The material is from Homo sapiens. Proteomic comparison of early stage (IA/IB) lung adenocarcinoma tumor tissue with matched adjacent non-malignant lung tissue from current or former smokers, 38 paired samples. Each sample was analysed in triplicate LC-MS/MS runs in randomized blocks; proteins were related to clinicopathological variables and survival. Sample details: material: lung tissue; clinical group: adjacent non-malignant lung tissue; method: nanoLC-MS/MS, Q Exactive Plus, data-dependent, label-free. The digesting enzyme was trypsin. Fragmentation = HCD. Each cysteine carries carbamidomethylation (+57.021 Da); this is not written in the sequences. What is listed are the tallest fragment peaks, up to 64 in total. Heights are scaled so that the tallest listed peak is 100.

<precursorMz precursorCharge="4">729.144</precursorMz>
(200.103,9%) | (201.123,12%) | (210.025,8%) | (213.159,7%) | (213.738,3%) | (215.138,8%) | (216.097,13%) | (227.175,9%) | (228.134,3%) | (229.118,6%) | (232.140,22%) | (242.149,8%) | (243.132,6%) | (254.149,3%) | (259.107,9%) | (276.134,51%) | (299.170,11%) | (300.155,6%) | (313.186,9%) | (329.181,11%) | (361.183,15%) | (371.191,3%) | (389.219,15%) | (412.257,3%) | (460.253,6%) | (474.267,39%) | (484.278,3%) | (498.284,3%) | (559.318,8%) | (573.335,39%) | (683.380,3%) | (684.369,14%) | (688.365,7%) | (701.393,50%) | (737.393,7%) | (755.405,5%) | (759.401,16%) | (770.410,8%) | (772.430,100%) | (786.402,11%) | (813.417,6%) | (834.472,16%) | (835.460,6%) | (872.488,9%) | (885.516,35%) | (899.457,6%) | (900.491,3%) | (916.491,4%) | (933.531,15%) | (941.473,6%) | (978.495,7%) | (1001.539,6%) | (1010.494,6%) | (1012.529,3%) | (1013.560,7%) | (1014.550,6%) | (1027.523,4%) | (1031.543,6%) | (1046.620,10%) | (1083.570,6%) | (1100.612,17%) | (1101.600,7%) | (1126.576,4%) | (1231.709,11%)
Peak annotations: 232.140 (y2+ +GR), 361.183 (y3+ +E), 474.267 (y4+ +L), 573.335 (y5+ +V), 701.393 (y6+ +Q), 772.430 (y7+ +A), 885.516 (y8+ +I), 1013.560 (y9+ +Q), 1100.612 (y10+ +S), 276.134 (b2+ +FQ), 389.219 (b3+ +L), 460.253 (b4+ +A), 559.318 (b5+ +V), 688.365 (b6+ +E), 759.401 (b7+ +A), 872.488 (b8+ +L), 1001.539 (b9+ +E), 786.402 (b14++), 683.380 (y6-H2O+), 684.369 (y6-NH3+), 755.405 (y7-NH3+), 498.284 (y9-H2O++), 1083.570 (y10-NH3+), 1012.529 (y18-NH3++), 259.107 (b2-NH3+), 200.103 (internal AQ), 201.123 (internal VE-CO), 213.159 (internal VL), 215.138 (internal LE-CO), 216.097 (internal QS), 228.134 (internal QV), 229.118 (internal VE), 242.149 (internal QL), 243.132 (internal LE), 299.170 (internal QGL), 300.155 (internal AVE), 313.186 (internal QLA), 329.181 (internal LQS), 371.191 (internal LEQ), 412.257 (internal QLAV)
Match: FQLAVEALEQEKQGLQSQIAQVLEGR picked at isotope +1 [strong]
Monoisotopic mass: 2911.5403 Da; Matched intensity: 79%; Protein match: Nestin (NES, P48681); Protein positions: 260-285; Protein's organism: Homo sapiens; Neutral mass: 2912.547 Da (M+1 peak)